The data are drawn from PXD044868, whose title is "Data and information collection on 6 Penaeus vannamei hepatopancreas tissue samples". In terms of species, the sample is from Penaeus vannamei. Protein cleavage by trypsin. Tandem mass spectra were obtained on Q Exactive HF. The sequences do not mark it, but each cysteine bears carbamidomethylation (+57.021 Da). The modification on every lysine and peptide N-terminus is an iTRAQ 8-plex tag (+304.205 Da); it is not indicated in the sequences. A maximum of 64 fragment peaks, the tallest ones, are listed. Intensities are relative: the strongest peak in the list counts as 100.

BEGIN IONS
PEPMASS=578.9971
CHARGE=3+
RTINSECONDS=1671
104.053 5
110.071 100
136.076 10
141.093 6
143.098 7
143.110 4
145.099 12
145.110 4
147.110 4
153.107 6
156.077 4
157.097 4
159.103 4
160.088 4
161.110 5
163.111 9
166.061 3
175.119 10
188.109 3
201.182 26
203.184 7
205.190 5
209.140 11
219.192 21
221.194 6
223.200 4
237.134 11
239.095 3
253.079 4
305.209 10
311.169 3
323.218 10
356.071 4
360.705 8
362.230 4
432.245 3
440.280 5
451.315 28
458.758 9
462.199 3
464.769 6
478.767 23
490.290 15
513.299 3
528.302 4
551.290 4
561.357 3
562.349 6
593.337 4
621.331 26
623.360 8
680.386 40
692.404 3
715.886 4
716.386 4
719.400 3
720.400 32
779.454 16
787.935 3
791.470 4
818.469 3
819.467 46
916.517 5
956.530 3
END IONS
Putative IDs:
1. GQMVVHVGGDK 99%
PTMs: only the fixed ones
Theoretical neutral mass: 1733.9708 Da
Error: -0.8 ppm
Bonds covered: 9 of 10
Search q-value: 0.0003
Source protein: 3-hydroxyisobutyrate dehydrogenase (C7M84_024919, A0A3R7PT78)
Protein positions: 164-174
Taxon: Penaeus vannamei
Order not shown by the fragments: G9-D10
Assigned peaks: 110.07 is immonium H, 819.47 is b(5), 680.39 is y(4), 720.40 is b(4), 451.32 is y(1), 621.33 is b(3), 478.77 is b(6)++, 779.45 is y(5), 490.29 is b(2), 237.13 is int. VH, 209.14 is int. VH-CO, 305.21 is cleaved tag, 458.76 is y(6)++, 623.36 is y(3), 104.05 is immonium M, 916.52 is y(6), 362.23 is b(1), 593.34 is a(3), 791.47 is a(5), 157.10 is int. VG, 528.30 is b(7)++, 692.40 is a(4), 956.53 is b(6)